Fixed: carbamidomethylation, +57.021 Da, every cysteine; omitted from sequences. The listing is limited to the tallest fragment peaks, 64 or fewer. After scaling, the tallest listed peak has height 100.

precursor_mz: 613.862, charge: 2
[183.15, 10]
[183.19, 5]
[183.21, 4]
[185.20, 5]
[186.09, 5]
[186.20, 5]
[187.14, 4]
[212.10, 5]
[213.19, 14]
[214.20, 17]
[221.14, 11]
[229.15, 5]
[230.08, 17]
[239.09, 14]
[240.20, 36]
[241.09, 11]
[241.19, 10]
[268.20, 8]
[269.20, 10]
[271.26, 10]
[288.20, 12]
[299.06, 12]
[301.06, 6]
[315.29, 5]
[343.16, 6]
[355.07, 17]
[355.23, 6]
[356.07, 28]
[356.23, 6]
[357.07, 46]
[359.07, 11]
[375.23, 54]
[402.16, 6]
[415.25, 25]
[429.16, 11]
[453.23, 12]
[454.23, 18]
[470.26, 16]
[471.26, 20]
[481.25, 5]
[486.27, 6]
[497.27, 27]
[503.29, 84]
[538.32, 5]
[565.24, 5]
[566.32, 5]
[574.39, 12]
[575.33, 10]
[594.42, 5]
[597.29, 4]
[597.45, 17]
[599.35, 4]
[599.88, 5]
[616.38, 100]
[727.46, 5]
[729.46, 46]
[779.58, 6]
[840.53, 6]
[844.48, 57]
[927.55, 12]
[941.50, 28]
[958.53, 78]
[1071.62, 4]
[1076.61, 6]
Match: [Acetyl]-IINDLLQSLR (highly likely)
Modified residues: acetylation on the N-terminus
Chemical formula: C54H95N15O17
Calculated mass: 1225.7030 Da
Protein: Far upstream element-binding protein 2 (KHSRP, Q92945)
Taxon: Homo sapiens
Neutral mass: 1225.709 Da
Order not shown by the fragments: L9-R10
What each peak is:
230.08,internal ND
288.20,y2
343.16,internal IND
355.23,a3
375.23,y3
471.26,y8-NH3²⁺
486.27,y4-NH3
503.29,y4
599.35,y5-NH3
616.38,y5
729.46,y6
844.48,y7
941.50,y8-NH3
958.53,y8
1071.62,y9

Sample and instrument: This sample is of Homo sapiens origin. Sample details: strain: BT-474; material: cultured breast cancer cells; extract: full proteome, hydrophilic strong anion exchange fractionation; fraction: 11. The proteins underwent trypsin digestion. Tandem mass spectra were obtained by HCD.